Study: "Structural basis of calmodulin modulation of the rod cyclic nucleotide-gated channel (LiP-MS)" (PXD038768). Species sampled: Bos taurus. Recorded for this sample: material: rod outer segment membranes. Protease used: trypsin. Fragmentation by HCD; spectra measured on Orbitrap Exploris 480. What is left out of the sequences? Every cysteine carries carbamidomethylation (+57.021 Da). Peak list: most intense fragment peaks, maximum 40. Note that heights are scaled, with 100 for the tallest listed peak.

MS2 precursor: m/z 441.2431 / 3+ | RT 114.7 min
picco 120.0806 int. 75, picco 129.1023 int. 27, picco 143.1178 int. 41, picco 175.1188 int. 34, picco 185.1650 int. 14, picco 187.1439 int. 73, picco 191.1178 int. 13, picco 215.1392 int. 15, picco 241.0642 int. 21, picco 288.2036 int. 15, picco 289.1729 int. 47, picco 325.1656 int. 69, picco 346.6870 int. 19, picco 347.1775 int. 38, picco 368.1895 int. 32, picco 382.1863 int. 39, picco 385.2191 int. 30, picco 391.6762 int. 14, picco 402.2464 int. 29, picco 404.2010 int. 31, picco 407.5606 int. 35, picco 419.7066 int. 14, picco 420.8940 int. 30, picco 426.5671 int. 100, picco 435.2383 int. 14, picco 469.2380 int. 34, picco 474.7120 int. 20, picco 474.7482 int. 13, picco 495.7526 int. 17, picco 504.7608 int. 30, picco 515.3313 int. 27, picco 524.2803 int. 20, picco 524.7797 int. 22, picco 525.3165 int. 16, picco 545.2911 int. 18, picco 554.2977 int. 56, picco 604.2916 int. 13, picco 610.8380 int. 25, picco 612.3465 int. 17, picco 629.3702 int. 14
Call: TLVLLDNLNLR with a calcium ion in place of two protons (+37.947 Da); the site is not settled
Certainty: strong, 90%
Matched peaks: y_1 +R 175.1188 | y_2 +L 288.2036 | y_3 +N 402.2464 | y_4 +L 515.3313 | y_5 +N 629.3702 | y_6 2+ +D(ca) 391.6762 | y_8 2+ +LL 504.7608 | y_9 2+ +V 554.2977 | y_10 2+ +L 610.8380 | y_10 3+ 407.5606 | b_2 +TL 215.1392 | y_3-NH3 385.2191 | y_5-NH3 612.3465 | y_8-H2O 2+ 495.7526 | y_9-H2O 2+ 545.2911 | a_2 187.1439 | p-H2O 3+ 435.2383